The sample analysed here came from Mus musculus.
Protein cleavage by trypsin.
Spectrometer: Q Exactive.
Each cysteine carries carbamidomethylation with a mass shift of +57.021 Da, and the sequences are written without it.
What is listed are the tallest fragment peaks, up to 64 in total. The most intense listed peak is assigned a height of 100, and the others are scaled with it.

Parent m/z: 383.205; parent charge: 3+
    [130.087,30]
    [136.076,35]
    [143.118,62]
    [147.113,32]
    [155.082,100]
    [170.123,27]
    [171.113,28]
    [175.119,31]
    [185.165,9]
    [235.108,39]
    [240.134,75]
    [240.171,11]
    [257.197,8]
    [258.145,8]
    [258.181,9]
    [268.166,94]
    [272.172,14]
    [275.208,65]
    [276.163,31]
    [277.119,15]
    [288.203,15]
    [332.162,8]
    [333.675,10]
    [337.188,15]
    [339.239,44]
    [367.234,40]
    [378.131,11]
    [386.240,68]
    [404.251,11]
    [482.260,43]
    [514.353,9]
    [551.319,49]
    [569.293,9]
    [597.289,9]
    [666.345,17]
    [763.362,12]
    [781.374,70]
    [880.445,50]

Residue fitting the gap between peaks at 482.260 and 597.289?
Measured gap 115.029 versus residue mass 115.027: a match to aspartate (D).

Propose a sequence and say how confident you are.
PGLVDDFEKK
Probability correct: 99%

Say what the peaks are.
130.09 is y1-NH3, 143.12 is internal GL-CO, 147.11 is y1, 155.08 is b2, 171.11 is internal GL, 240.13 is internal EK-H2O, 240.17 is a3, 257.20 is y2-H2O, 258.15 is internal EK, 258.18 is y2-NH3, 268.17 is b3, 275.21 is y2, 276.16 is y4^2, 277.12 is internal FE, 333.68 is y5^2, 339.24 is a4, 367.23 is b4, 378.13 is internal DDF, 386.24 is y3-H2O, 404.25 is y3, 482.26 is b5, 551.32 is y4, 569.29 is a6, 597.29 is b6, 666.35 is y5, 763.36 is y6-H2O, 781.37 is y6, 880.45 is y7

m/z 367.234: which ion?
The signal at m/z 367.234 corresponds to b4, namely the first 4 residues (PGLV), charge 1+.

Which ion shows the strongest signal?
The peak at m/z 155.082 is the ion b2, which here means the first 2 residues (PG), charge 1+.

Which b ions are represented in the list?
b2, b3, b4, b5 and b6.